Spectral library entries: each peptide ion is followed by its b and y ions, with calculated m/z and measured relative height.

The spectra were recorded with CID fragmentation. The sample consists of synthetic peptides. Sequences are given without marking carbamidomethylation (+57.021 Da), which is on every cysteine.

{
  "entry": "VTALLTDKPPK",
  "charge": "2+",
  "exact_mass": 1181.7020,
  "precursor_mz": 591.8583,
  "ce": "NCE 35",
  "mz": [201.12, 244.17, 272.16, 292.67, 341.22, 343.20, 385.24, 399.74, 421.75, 456.28, 469.31, 470.28, 491.80, 498.33, 518.81, 542.32, 584.34, 599.38, 685.39, 714.40, 798.47, 842.50, 911.56, 939.55, 982.59, 1036.60, 1083.64],
  "intensity": [58, 125, 118, 2, 762, 30, 228, 223, 5, 91, 1000, 329, 498, 273, 28, 411, 294, 45, 998, 434, 824, 174, 201, 120, 261, 63, 42],
  "assignment": ["b2+", "y2+", "b3+", "y5++", "y3+", "y6++", "b4+", "y7++", "b8++", "y8++", "y4+", "b9++", "y9++", "b5+", "b10++", "y10++", "y5+", "b6+", "y6+", "b7+", "y7+", "b8+", "y8+", "b9+", "y9+", "b10+", "y10+"]
}

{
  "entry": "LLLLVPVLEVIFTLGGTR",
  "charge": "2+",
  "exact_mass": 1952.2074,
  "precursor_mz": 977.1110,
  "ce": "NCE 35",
  "mz": [333.19, 340.26, 390.21, 453.34, 482.28, 503.29, 552.41, 603.35, 604.34, 649.46, 701.41, 748.53, 751.41, 807.48, 861.62, 864.49, 920.57, 963.56, 990.66, 1089.73, 1092.60, 1202.81, 1205.69, 1401.81, 1450.93, 1500.88, 1564.01, 1613.96, 1621.03, 1727.05, 1779.10],
  "intensity": [32, 84, 57, 29, 38, 47, 187, 26, 103, 325, 62, 123, 79, 23, 59, 234, 193, 48, 27, 52, 107, 70, 73, 1000, 11, 151, 38, 32, 76, 16, 36],
  "assignment": ["y3+", "b3+", "y4+", "b4+", "y9++", "y5+", "b5+", "y11++", "y6+", "b6+", "y13++", "b7+", "y7+", "y15++", "b8+", "y8+", "y17++", "y9+", "b9+", "b10+", "y10+", "b11+", "y11+", "y13+", "b13+", "y14+", "b14+", "y15+", "b15+", "y16+", "b17+"]
}

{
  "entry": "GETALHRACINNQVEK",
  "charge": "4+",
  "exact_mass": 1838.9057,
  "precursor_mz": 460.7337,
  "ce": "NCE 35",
  "mz": [147.11, 187.07, 188.12, 252.14, 276.16, 279.48, 288.12, 305.15, 309.17, 359.16, 375.22, 383.20, 408.54, 411.21, 446.55, 456.90, 472.24, 489.24, 494.59, 498.74, 502.75, 503.28, 522.26, 538.26, 551.95, 555.28, 565.27, 594.97, 609.30, 612.30, 616.31, 617.33, 669.32, 731.37, 733.35, 741.39, 776.90, 782.89, 827.43, 836.44, 844.45, 847.41, 996.47],
  "intensity": [114, 137, 17, 126, 198, 30, 24, 20, 71, 42, 840, 40, 296, 95, 1000, 32, 35, 833, 64, 61, 29, 163, 277, 50, 742, 186, 342, 56, 113, 429, 55, 248, 212, 17, 293, 9, 12, 39, 7, 1, 6, 5, 4],
  "assignment": ["y1+", "b2+", "y3++", "y4++", "y2+", "b8+++", "b3+", "b6++", "y5++", "b4+", "y3+", "b7++", "b11+++", "y10+++", "b12+++", "y11+++", "b5+", "b13+++", "y12+++", "b9++", "y8++", "y4+", "b14+++", "y9++", "y14+++", "b10++", "b15+++", "y15+++", "b6+", "b11++", "y10++", "y5+", "b12++", "y6+", "b13++", "y12++", "y13++", "b14++", "y14++", "b8+", "y7+", "b15++", "b9+"]
}

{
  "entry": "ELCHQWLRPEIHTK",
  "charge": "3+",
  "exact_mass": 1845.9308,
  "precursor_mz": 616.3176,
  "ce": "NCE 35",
  "mz": [193.11, 243.13, 248.16, 314.18, 362.70, 385.22, 403.16, 440.75, 484.23, 497.30, 498.30, 540.22, 562.28, 590.34, 610.80, 627.35, 654.36, 668.28, 675.32, 722.89, 724.40, 731.87, 800.40, 802.91, 850.92, 854.36, 880.50, 967.45, 993.58, 1123.55, 1179.66, 1220.60, 1307.72, 1349.64, 1444.78, 1462.73],
  "intensity": [1, 6, 30, 3, 3, 27, 10, 32, 6, 28, 57, 15, 98, 94, 1000, 1, 116, 10, 48, 197, 77, 21, 85, 184, 131, 6, 2, 7, 1, 1, 1, 1, 1, 1, 3, 2],
  "assignment": ["y3++", "b2+", "y2+", "y5++", "y6++", "y3+", "b3+", "y7++", "b7++", "y8++", "y4+", "b4+", "b8++", "y9++", "b9++", "y5+", "y10++", "b5+", "b10++", "y11++", "y6+", "b11++", "b12++", "y12++", "b13++", "b6+", "y7+", "b7+", "y8+", "b8+", "y9+", "b9+", "y10+", "b10+", "y11+", "b11+"]
}

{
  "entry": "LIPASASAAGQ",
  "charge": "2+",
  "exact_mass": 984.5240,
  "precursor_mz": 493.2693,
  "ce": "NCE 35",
  "mz": [147.08, 204.10, 227.18, 275.14, 324.23, 346.17, 395.27, 433.20, 482.30, 504.24, 553.33, 591.27, 640.37, 662.31, 711.40, 759.36, 782.44, 839.46, 872.45],
  "intensity": [20, 144, 191, 144, 36, 195, 132, 1000, 362, 195, 867, 208, 251, 25, 234, 470, 215, 146, 13],
  "assignment": ["y1+", "y2+", "b2+", "y3+", "b3+", "y4+", "b4+", "y5+", "b5+", "y6+", "b6+", "y7+", "b7+", "y8+", "b8+", "y9+", "b9+", "b10+", "y10+"]
}

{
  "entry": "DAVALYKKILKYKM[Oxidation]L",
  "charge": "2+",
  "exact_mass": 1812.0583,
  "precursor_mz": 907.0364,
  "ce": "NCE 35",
  "mz": [279.14, 286.14, 357.18, 381.21, 407.23, 445.26, 470.26, 526.83, 558.34, 570.30, 622.39, 633.32, 672.41, 698.39, 703.92, 728.95, 761.42, 764.47, 767.97, 811.47, 814.00, 841.49, 849.52, 889.51, 924.56, 1002.60, 1052.65, 1115.68, 1180.75, 1243.78, 1343.81, 1406.84, 1456.90, 1527.93, 1534.94, 1627.00, 1698.04],
  "intensity": [34, 43, 85, 15, 108, 27, 103, 9, 38, 173, 60, 120, 31, 253, 182, 65, 57, 139, 1000, 199, 93, 456, 537, 613, 128, 248, 280, 388, 167, 252, 144, 170, 38, 23, 62, 1, 1],
  "assignment": ["y2+", "b3+", "b4+", "b7++", "y3+", "b8++", "b5+", "y8++", "b10++", "y4+", "b11++", "b6+", "y10++", "y5+", "b12++", "y11++", "b7+", "y12++", "b13++", "y6+", "y13++", "b14++", "y14++", "b8+", "y7+", "b9+", "y8+", "b10+", "y9+", "b11+", "y10+", "b12+", "y11+", "y12+", "b13+", "y13+", "y14+"]
}

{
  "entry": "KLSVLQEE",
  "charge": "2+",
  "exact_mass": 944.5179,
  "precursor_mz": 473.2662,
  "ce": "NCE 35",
  "mz": [148.06, 242.19, 271.19, 277.10, 329.22, 335.22, 399.74, 405.16, 428.29, 518.25, 541.37, 617.31, 669.43, 704.35, 798.47, 817.43],
  "intensity": [301, 148, 7, 300, 101, 21, 239, 396, 630, 480, 662, 92, 1000, 184, 961, 44],
  "assignment": ["y1+", "b2+", "b5++", "y2+", "b3+", "b6++", "b7++", "y3+", "b4+", "y4+", "b5+", "y5+", "b6+", "y6+", "b7+", "y7+"]
}

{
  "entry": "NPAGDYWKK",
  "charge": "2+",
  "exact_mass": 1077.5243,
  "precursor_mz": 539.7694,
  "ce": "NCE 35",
  "mz": [212.10, 275.21, 283.14, 340.16, 370.19, 398.70, 434.22, 455.19, 461.29, 482.75, 618.25, 624.35, 739.38, 796.40, 804.33, 867.44, 932.43, 964.49],
  "intensity": [147, 28, 89, 18, 7, 9, 339, 108, 33, 1000, 24, 196, 83, 621, 65, 246, 114, 25],
  "assignment": ["b2+", "y2+", "b3+", "b4+", "y5++", "y6++", "y7++", "b5+", "y3+", "y8++", "b6+", "y4+", "y5+", "y6+", "b7+", "y7+", "b8+", "y8+"]
}

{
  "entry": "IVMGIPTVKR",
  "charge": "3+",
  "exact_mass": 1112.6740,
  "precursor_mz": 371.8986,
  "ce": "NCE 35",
  "mz": [152.11, 175.12, 213.16, 252.17, 300.70, 303.21, 344.20, 357.24, 385.75, 401.22, 402.28, 451.27, 470.29, 500.80, 503.33, 514.31, 600.38, 611.36, 712.41, 713.47],
  "intensity": [4, 162, 151, 9, 54, 33, 213, 267, 111, 48, 18, 1000, 28, 85, 5, 53, 11, 6, 1, 2],
  "assignment": ["y2++", "y1+", "b2+", "y4++", "y5++", "y2+", "b3+", "y6++", "y7++", "b4+", "y3+", "y8++", "b9++", "y9++", "y4+", "b5+", "y5+", "b6+", "b7+", "y6+"]
}

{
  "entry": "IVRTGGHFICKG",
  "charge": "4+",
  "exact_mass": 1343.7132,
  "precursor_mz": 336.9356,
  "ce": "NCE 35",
  "mz": [185.13, 204.13, 213.16, 235.66, 239.13, 241.14, 254.46, 264.17, 273.47, 290.16, 292.48, 312.66, 326.16, 327.86, 361.21, 364.16, 369.26, 378.19, 381.19, 381.20, 411.22, 423.90, 434.74, 438.21, 470.31, 477.25, 488.74, 491.29, 527.33, 566.79, 571.30, 584.35, 616.32, 624.32, 721.41, 868.48],
  "intensity": [25, 1, 9, 1, 2, 6, 1, 1, 1, 2, 1, 31, 10, 7, 23, 22, 1, 248, 4, 4, 1000, 1, 15, 6, 1, 12, 4, 1, 1, 1, 3, 1, 1, 10, 1, 1],
  "assignment": ["b3++", "y2+", "b2+", "b4++", "y4++", "b7+++", "y6+++", "b5++", "y7+++", "b8+++", "y8+++", "y5++", "y9+++", "b9+++", "b7++", "y3+", "b3+", "y10+++", "y6++", "b10+++", "y11+++", "b11+++", "b8++", "y8++", "b4+", "y4+", "y9++", "b9++", "b5+", "y10++", "b10++", "b6+", "y11++", "y5+", "b7+", "b8+"]
}

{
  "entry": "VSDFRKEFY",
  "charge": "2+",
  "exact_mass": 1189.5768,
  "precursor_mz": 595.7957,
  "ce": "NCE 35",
  "mz": [182.08, 187.11, 302.13, 303.16, 329.15, 367.20, 431.72, 445.23, 449.20, 458.19, 502.75, 505.26, 546.26, 586.29, 605.30, 733.40, 742.39, 862.44, 889.46, 1004.48, 1009.51, 1091.52],
  "intensity": [62, 45, 55, 6, 283, 15, 121, 1000, 18, 10, 295, 493, 887, 93, 53, 219, 68, 350, 200, 164, 47, 83],
  "assignment": ["y1+", "b2+", "b3+", "b5++", "y2+", "b6++", "b7++", "y6++", "b4+", "y3+", "y7++", "b8++", "y8++", "y4+", "b5+", "b6+", "y5+", "b7+", "y6+", "y7+", "b8+", "y8+"]
}

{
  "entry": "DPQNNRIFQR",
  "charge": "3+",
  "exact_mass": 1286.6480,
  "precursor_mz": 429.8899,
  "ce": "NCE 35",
  "mz": [152.09, 175.12, 213.09, 225.63, 282.17, 303.18, 341.15, 360.22, 363.17, 417.24, 419.71, 450.25, 455.19, 474.26, 493.25, 538.29, 557.28, 563.33, 569.23, 586.82, 725.33, 833.47, 838.42],
  "intensity": [1, 21, 120, 53, 22, 95, 66, 105, 159, 327, 258, 428, 47, 960, 37, 1000, 15, 145, 37, 112, 26, 1, 4],
  "assignment": ["y2++", "y1+", "b2+", "y3++", "y4++", "y2+", "b3+", "y5++", "b6++", "y6++", "b7++", "y3+", "b4+", "y7++", "b8++", "y8++", "b9++", "y4+", "b5+", "y9++", "b6+", "y6+", "b7+"]
}

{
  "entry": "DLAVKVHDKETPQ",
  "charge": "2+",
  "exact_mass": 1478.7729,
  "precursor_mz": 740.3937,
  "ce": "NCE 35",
  "mz": [229.12, 244.13, 300.16, 345.18, 359.17, 382.23, 399.22, 474.22, 477.24, 503.79, 527.32, 541.29, 568.31, 590.82, 602.31, 618.83, 626.34, 626.39, 667.36, 682.88, 717.34, 763.45, 854.40, 878.47, 953.47, 1006.57, 1081.56, 1135.61, 1180.63, 1236.66, 1251.67, 1333.71],
  "intensity": [134, 649, 316, 154, 11, 15, 179, 55, 11, 9, 56, 219, 42, 151, 337, 214, 625, 625, 379, 614, 303, 174, 639, 313, 485, 142, 285, 177, 41, 1000, 14, 40],
  "assignment": ["b2+", "y2+", "b3+", "y3+", "y6++", "b7++", "b4+", "y4+", "y8++", "b9++", "b5+", "y9++", "b10++", "y10++", "y5+", "b11++", "y11++", "b6+", "b12++", "y12++", "y6+", "b7+", "y7+", "b8+", "y8+", "b9+", "y9+", "b10+", "y10+", "b11+", "y11+", "b12+"]
}

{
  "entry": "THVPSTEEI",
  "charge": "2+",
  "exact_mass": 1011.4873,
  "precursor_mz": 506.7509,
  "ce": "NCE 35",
  "mz": [218.12, 239.11, 261.14, 312.16, 338.18, 376.68, 390.19, 435.24, 441.20, 456.23, 491.23, 522.27, 578.27, 623.31, 675.32, 752.36, 774.39, 881.40],
  "intensity": [6, 28, 156, 4, 198, 100, 55, 255, 1000, 25, 163, 58, 29, 68, 138, 488, 22, 983],
  "assignment": ["b4++", "b2+", "y2+", "b6++", "b3+", "b7++", "y3+", "b4+", "b8++", "y8++", "y4+", "b5+", "y5+", "b6+", "y6+", "b7+", "y7+", "b8+"]
}